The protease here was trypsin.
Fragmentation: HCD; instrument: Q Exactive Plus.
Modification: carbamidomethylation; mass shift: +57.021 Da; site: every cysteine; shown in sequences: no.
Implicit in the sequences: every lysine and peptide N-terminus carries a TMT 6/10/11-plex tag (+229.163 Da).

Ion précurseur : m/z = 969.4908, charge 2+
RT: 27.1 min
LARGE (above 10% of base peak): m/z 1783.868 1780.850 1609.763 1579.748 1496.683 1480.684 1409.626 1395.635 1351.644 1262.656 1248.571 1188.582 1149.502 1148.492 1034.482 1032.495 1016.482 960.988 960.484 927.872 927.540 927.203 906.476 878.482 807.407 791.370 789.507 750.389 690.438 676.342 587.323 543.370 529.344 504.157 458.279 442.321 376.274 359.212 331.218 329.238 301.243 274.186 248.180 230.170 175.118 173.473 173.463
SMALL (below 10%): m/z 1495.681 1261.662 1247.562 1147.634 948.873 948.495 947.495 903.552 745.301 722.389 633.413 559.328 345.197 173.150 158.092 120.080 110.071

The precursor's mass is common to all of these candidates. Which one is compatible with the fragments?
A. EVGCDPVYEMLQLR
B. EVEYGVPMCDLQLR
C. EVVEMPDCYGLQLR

Which one? B, EVEYGVPMCDLQLR. Count the b and y ions that match: 7 for A, 14 for B and 7 for C.

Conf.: 90%
Assignments:
mz,ion
158.09,y1-NH3
175.12,y1
230.17,whole tag
331.22,a1
359.21,b1
458.28,b2
504.16,PMCD internal
529.34,y4
559.33,a3
587.32,b3
722.39,a4
745.30,PMCDLQ internal
750.39,b4
807.41,b5
878.48,a6
906.48,b6
960.48,parent-H2O++
960.99,parent-H2O++ M+1
1032.50,y8
1188.58,y10
1351.64,y11
1409.63,b10
1480.68,y12
1579.75,y13
Apparently also in the isolation window: VITFVNQDDCIEVR, 2+, precursor 969.00. Ions: y2 274.19, b2 442.32, b3 543.37, y5 676.34, b4 690.44, b5 789.51, y6 791.37, b6 903.55, y9 1148.49, y10 1247.56, b9 1261.66, y12 1495.68